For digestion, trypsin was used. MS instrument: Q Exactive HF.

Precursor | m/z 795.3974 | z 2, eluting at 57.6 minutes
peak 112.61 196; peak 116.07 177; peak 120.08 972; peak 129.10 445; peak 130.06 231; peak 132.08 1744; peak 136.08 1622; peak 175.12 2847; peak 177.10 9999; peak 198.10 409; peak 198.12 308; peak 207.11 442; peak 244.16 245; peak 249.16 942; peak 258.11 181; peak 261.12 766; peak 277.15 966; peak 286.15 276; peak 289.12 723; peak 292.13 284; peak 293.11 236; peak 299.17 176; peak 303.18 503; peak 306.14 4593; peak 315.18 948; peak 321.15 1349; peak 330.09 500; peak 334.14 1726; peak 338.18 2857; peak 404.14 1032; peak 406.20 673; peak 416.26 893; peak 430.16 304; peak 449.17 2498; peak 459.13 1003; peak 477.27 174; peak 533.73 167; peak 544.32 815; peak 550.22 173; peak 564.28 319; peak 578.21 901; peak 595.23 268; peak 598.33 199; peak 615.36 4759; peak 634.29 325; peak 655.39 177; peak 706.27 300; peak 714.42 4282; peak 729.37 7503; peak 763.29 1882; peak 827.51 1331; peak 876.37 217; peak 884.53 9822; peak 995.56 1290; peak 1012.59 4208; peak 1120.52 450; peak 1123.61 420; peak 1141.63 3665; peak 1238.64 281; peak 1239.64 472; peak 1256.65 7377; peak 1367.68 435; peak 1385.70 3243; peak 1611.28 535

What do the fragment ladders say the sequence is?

Precursor: m/z 795.3974; charge: 2+; neutral mass: 1588.780 Da.

Take water plus a proton (19.018) as the start and read the y series from the C-terminus:
y1 175.12: +156.10 = R
y2 303.18: +128.06 = Q
y3 416.26: +113.08 = L/I
y4 544.32: +128.06 = Q
y5 615.36: +71.04 = A
y6 714.42: +99.06 = V
y7 827.51: +113.09 = L/I
y8 884.53: +57.02 = G
y9 1012.59: +128.06 = Q
y10 1141.63: +129.04 = E
y11 1256.65: +115.02 = D
y12 1385.70: +129.05 = E
Remainder from the last y ion to MH+: 204.09 = F with the terminal +57.02

Take a proton (1.007) as the start and read the b series from the N-terminus:
b2 334.14: +333.13 = a gap, perhaps F + W, or M(+15.99) + W
b3 449.17: +115.03 = D
b4 578.21: +129.04 = E
b5 706.27: +128.06 = Q
b6 763.29: +57.02 = G
b7 876.37: +113.08 = L/I

(+57.02)-FEDEQGLVAQLQR is the matched peptide, and its calculated mass is 1588.785 Da. The ladders do not distinguish L from I.

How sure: 0.85
Fragment assignments: F immonium at 120.08 | y1 at 175.12 | a1 at 177.10 | EQ internal at 258.11 | y2-17 at 286.15 | QGL internal at 299.17 | y2 at 303.18 | a2 at 306.14 | b2 at 334.14 | y3 at 416.26 | DEQG internal at 430.16 | b3 at 449.17 | y4 at 544.32 | a4 at 550.22 | b4 at 578.21 | y5-17 at 598.33 | y5 at 615.36 | b5 at 706.27 | y6 at 714.42 | b6 at 763.29 | y7 at 827.51 | b7 at 876.37 | y8 at 884.53 | y9-17 at 995.56 | y9 at 1012.59 | y10-18 at 1123.61 | y10 at 1141.63 | y11-18 at 1238.64 | y11-17 at 1239.64 | y11 at 1256.65 | y12-18 at 1367.68 | y12 at 1385.70